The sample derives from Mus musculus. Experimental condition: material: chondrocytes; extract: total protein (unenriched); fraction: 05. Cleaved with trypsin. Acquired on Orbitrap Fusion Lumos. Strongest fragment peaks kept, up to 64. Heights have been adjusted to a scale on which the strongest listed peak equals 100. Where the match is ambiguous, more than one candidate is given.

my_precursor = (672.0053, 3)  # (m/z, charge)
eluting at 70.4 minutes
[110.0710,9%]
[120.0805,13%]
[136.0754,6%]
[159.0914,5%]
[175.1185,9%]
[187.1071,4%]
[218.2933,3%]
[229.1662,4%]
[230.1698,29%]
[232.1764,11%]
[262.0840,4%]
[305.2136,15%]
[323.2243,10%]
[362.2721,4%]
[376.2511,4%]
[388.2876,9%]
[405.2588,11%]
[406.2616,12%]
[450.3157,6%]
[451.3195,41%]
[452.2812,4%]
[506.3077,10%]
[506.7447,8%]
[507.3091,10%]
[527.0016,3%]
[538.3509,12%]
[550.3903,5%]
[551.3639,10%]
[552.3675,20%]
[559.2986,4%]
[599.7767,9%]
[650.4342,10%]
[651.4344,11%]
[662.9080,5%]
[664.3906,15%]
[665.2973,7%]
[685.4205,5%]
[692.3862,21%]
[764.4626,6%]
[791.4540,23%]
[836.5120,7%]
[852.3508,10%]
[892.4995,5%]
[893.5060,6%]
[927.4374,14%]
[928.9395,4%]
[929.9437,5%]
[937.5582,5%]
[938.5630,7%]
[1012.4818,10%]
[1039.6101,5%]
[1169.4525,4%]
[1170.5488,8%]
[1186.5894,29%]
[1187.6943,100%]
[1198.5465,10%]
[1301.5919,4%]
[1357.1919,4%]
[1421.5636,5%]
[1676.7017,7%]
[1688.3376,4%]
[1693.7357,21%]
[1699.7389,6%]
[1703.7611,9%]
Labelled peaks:
y1 +K[TMTpro]	451.3195
y2 +S	538.3509
y3 +F	685.4205
b1 +[TMTpro]-F	452.2812
b5	1012.4818
b5^2+	506.7447
b7 +GE	1198.5465
b7^2+	599.7767
b8^2+ +M	665.2973
a7	1170.5488
Imm-F	120.0805
tag ion	305.2136
Best match: [TMTpro]-FRC[Carbamidomethyl]EDGEMFSK[TMTpro] (prob. 99%)
Modifications: a TMTpro tag on the N-terminus, carbamidomethylation on C3 and a TMTpro tag on K11 | Molecular formula: C75[13C]14H138N18[15N]4O26S2 | Theoretical neutral mass: 2012.9945 Da | Backbone bonds with an ion: 6 of 10 | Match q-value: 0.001 | From protein: CCN family member 1 (Ccn1, P18406) | Species: Mus musculus | Precursor neutral mass: 2012.994 Da | Stretches of unproven order: R2-D5, G6-E7